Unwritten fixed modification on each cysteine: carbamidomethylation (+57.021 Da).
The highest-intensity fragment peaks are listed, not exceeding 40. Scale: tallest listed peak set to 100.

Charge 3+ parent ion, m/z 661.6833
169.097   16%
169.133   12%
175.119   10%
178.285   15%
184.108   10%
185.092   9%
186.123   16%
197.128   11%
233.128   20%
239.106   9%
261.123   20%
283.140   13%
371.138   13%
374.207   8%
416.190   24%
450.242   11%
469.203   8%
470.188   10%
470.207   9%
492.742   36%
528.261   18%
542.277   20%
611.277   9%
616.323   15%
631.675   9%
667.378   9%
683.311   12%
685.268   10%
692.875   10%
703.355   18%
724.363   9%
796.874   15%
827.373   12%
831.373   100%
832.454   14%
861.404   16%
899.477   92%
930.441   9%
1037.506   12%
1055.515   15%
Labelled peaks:
y1 +R: 175.119
y5: 616.323
y6 +S: 703.355
y8 +PV: 899.477
y8^2+: 450.242
b3-H2O: 283.140
b5-H2O: 469.203
b5-NH3: 470.188
Leading candidate: QTAGEILADGKPVSPCALR
Conf.: 60%
Competing matches: none close
Precursor neutral mass: 1982.028 Da

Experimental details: The sample originates from Escherichia coli. Sample details: run type: fraction series; strain: K12; material: affinity pull-down eluate from cell lysate; genotype: SPA-tagged yacL; treatment: anti-FLAG pull-down, bait YacL; extract: sulfo-SDA crosslinked tryptic peptides, peptide size exclusion fraction; fraction: SEC fraction 09. Proteins were subjected to digestion with trypsin. Instrument of acquisition: Orbitrap Fusion Lumos.